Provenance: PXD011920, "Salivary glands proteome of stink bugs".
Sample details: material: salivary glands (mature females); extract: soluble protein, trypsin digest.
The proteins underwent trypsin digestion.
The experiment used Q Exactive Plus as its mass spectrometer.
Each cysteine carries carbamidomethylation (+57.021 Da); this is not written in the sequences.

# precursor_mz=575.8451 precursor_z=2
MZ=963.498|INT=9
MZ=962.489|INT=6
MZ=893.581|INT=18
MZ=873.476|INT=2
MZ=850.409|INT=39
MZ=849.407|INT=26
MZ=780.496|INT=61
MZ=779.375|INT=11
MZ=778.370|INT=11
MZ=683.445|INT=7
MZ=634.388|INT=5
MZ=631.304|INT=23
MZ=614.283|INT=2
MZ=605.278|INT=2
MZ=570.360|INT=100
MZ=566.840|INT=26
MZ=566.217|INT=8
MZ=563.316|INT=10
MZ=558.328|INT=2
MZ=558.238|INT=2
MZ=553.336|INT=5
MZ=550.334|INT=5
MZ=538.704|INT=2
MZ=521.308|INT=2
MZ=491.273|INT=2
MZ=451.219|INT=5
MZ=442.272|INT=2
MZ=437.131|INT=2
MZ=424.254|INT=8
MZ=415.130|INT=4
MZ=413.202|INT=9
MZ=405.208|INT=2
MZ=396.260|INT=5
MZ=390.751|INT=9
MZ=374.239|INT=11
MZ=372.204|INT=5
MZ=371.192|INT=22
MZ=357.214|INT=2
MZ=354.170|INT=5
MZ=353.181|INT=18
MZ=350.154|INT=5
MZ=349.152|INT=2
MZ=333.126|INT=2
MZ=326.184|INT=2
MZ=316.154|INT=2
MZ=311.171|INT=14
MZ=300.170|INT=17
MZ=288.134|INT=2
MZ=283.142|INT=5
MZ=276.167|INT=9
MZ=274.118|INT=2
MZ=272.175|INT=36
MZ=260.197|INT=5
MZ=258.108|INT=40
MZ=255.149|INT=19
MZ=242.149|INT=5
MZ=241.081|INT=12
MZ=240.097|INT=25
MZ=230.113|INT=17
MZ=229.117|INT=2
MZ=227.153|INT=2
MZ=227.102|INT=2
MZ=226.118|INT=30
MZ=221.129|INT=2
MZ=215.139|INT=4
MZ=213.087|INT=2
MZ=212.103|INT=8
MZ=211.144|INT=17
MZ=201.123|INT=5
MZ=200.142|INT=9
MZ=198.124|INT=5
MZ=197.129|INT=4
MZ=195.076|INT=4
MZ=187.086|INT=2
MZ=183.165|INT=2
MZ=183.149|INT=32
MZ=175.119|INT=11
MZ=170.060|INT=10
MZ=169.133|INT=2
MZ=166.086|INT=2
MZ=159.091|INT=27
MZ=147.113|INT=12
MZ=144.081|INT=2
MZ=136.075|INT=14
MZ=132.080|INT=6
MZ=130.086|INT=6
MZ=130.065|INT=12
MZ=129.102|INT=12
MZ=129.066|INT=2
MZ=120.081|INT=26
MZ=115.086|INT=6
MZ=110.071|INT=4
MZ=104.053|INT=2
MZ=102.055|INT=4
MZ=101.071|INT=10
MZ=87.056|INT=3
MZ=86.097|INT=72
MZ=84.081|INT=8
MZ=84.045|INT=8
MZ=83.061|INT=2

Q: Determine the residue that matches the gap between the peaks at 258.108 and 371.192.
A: The step is 113.084; leucine or isoleucine (L/I) has residue mass 113.084 and matches it.

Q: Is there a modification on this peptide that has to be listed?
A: No reportable modification.

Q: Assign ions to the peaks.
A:
84.045 imm. E-18
84.081 imm. K-17
86.097 imm. L/I
87.056 imm. N
101.071 a1
102.055 imm. E
129.102 y1-18
130.086 y1-17
147.113 y1
169.133 internal-PV-28
183.149 internal-LP-28
197.129 internal-PV
211.144 internal-LP
230.113 a2
240.097 b2-18
241.081 b2-17
258.108 b2
260.197 y2
311.171 internal-PVN
353.181 b3-18
357.214 y3-17
371.192 b3
374.239 y3
390.751 y7(2+)
424.254 internal-IPVN
451.219 b4-17
521.308 internal-PIPVN
553.336 y5-17
563.316 b5-18
566.840 prec-18(2+)
570.360 y5
634.388 internal-PIPVNL
683.445 y6
780.496 y7
873.476 b8-18
893.581 y8

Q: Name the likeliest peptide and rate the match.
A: QELPIPVNLK
ID confidence: confident, 99%
Further peaks fit a co-eluting peptide: WLAFPEETR (2+), giving y1 175.119, y2 276.167, b2 300.170, y3 405.208, y5 631.304, y6 778.370, y7 849.407, y8 962.489